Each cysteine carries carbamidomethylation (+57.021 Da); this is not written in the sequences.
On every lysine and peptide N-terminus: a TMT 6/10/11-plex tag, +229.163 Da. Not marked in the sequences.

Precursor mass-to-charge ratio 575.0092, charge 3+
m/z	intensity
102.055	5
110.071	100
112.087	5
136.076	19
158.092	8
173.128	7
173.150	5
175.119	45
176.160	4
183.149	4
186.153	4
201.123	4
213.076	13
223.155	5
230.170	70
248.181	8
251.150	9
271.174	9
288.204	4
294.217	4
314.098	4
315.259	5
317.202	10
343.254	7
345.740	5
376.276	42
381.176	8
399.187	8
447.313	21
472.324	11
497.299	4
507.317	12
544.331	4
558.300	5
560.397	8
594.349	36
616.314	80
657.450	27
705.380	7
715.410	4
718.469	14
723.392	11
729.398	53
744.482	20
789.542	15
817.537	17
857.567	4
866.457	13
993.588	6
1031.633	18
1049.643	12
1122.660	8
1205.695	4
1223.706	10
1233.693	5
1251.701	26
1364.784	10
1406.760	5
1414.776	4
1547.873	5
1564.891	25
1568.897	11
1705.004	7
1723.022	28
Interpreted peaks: H immonium (110.071), tag ion (230.170), b1 (317.202), y1 (376.276), y2 (447.313), y3 (560.397), b4 (616.314), y4 (657.450), b5 (729.398), y5 (744.482), y6 (857.567), b6 (866.457), prec (1723.022)
Plausible peptides:
1. SPSDLHISPLAK (confident)
Modified residues: only the fixed ones
Elemental formula: C72[13C]8H133N17[15N]2O22
Calculated mass: 1722.0082 Da
Intensity explained: 49%
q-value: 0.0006
From protein: Protein Wiz (WIZ, O95785)
Organism: Homo sapiens

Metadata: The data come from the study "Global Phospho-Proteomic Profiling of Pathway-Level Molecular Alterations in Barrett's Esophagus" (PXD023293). The material is from Homo sapiens. The proteins were cleaved with trypsin. Spectrometer: Q Exactive HF-X. Charge deconvolution was applied to those fragments whose charge was readable.